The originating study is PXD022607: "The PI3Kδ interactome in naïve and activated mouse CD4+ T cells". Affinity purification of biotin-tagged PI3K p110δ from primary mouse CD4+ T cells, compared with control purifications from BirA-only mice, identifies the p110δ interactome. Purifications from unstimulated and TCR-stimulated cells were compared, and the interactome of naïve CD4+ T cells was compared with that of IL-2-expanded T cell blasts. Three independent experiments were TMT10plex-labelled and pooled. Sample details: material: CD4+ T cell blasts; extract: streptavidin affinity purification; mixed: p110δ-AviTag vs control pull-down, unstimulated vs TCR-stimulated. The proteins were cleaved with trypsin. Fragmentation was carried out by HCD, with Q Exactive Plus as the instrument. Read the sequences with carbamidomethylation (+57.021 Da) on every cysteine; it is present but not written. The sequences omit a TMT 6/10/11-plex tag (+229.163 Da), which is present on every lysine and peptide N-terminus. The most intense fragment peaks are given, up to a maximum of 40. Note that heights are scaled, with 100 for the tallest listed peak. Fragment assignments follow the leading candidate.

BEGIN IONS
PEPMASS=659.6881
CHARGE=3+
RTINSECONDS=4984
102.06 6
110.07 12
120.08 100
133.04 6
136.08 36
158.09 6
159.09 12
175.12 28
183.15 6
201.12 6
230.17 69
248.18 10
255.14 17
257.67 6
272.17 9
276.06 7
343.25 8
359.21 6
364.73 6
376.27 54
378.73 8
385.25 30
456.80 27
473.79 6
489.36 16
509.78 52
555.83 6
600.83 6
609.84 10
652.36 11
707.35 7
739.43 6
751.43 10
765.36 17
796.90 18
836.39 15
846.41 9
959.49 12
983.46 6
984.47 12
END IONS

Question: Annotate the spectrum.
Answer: 175.12 (y1 +R), 272.17 (y2 +P), 385.25 (y3 +L), 846.41 (y7), 959.49 (y8 +I), 257.67 (b2²⁺ +QR), 378.73 (b4²⁺ +LE), 509.78 (b6²⁺ +FD), 609.84 (b8²⁺ +IS), 796.90 (b11²⁺ +VCD), 158.09 (y1-NH3), 255.14 (y2-NH3), 739.43 (b4-NH3), 600.83 (b8-H2O²⁺), 201.12 (internal IS), 276.06 (internal CD), 102.06 (E immonium), 120.08 (F immonium), 133.04 (C(cam) immonium), 230.17 (intact tag)

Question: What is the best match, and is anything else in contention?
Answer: {"QRLEFDISVCDLPR": "90%"}

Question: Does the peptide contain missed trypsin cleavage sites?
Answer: 1 (after R2).

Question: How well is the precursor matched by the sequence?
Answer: Calculation gives m/z 659.6857, hence an error of +3.7 ppm.